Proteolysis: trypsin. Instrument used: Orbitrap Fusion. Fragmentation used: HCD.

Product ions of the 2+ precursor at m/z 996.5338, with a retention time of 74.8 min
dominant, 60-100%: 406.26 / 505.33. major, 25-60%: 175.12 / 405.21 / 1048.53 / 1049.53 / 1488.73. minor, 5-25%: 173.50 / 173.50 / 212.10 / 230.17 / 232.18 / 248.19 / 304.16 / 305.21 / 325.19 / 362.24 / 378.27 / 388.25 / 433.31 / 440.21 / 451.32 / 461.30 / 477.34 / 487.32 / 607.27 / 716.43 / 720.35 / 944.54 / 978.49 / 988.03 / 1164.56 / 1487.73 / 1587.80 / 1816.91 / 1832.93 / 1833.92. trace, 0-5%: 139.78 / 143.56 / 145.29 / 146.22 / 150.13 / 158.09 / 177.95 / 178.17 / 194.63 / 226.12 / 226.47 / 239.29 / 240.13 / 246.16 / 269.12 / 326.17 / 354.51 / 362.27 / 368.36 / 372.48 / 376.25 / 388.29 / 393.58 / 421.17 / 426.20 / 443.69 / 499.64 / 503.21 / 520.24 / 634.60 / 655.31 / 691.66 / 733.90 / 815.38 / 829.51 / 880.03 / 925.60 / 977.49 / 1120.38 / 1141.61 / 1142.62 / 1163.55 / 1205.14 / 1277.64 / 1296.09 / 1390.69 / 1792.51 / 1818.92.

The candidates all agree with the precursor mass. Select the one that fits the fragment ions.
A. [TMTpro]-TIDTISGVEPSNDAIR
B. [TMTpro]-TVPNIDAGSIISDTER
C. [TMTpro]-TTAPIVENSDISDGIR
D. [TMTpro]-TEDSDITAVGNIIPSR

Best fit: B
The number of matched b and y ions is 2 for A, 16 for B, 2 for C and 2 for D.

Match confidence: 99%
Fragment assignments:
y1-NH3	158.09
y1	175.12
int. PN	212.10
y2	304.16
whole tag	305.21
int. PNI	325.19
a1	378.27
y3	405.21
b1	406.26
int. PNID	440.21
a2	477.34
b2-H2O	487.32
y4-NH3	503.21
b2	505.33
y4	520.24
y5	607.27
b4	716.43
y6	720.35
b5	829.51
b6	944.54
y9	977.49
precursor-NH3²⁺	988.03
y10	1048.53
b9-H2O	1141.61
b9-H2O M+1	1142.62
y11	1163.55
y13	1390.69
y14	1487.73